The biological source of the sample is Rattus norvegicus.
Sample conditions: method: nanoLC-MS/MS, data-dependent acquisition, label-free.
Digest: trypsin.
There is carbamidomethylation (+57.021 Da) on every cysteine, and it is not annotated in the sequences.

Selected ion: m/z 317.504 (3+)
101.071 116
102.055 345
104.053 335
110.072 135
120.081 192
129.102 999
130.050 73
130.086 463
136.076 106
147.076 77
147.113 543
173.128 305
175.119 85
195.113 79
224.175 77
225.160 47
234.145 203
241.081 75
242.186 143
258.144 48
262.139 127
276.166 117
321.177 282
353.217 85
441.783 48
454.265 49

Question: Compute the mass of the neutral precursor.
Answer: Mass (neutral) 949.490 Da, computed as (m/z − 1.00728) × 3.

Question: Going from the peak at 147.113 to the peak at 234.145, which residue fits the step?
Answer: A difference of 87.032 is observed; it matches serine (S), residue mass 87.032.

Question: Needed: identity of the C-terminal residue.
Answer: Lysine, symbol K.

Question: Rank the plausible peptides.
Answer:
- KLQEMSSK (confident, 98%)

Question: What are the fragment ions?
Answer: 101.071 immonium Q, 102.055 immonium E, 104.053 immonium M, 129.102 y1-H2O, 130.086 y1-NH3, 147.113 y1, 224.175 b2-H2O, 225.160 b2-NH3, 234.145 y2, 242.186 b2, 321.177 y3, 353.217 b3-NH3

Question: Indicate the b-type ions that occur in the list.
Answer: b2.